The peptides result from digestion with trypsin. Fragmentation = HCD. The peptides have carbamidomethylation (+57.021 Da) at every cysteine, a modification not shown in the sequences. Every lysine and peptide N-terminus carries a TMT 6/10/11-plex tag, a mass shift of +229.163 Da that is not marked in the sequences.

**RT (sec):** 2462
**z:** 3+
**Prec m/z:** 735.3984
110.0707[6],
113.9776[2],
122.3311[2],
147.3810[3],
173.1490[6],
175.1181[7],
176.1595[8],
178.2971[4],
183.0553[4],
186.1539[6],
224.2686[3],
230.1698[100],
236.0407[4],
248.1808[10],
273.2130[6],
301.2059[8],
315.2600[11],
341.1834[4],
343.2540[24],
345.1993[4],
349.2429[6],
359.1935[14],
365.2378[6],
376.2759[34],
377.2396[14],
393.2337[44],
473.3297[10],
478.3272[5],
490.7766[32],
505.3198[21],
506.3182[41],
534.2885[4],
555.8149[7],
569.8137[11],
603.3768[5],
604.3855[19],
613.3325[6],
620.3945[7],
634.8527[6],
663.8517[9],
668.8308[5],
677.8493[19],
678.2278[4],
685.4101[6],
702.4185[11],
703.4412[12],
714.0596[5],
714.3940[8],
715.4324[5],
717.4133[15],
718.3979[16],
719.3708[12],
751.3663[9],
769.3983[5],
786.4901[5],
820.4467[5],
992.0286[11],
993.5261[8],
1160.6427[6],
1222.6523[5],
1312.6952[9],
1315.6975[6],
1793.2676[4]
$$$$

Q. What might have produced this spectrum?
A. DKYDSASEM(ox)VVEK
Confidence: high

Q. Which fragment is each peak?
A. 230.1698 [whole tag]; 376.2759 [y(1)]; 490.7766 [b(4)²⁺]; 505.3198 [y(2)]; 604.3855 [y(3)]; 677.8493 [b(8)²⁺]; 569.8137 [b(6)²⁺]; 751.3663 [b(9)²⁺]; 714.3940 [p-CH4SO³⁺ 13C]; 613.3325 [b(7)²⁺]; 1160.6427 [y(9)-CH4SO]; 786.4901 [y(5)-CH4SO]; 714.0596 [p-CH4SO³⁺]; 534.2885 [b(5)²⁺]; 345.1993 [b(1)]

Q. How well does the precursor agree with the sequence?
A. The mass error is +3.8 ppm, as the calculated m/z is 735.3956.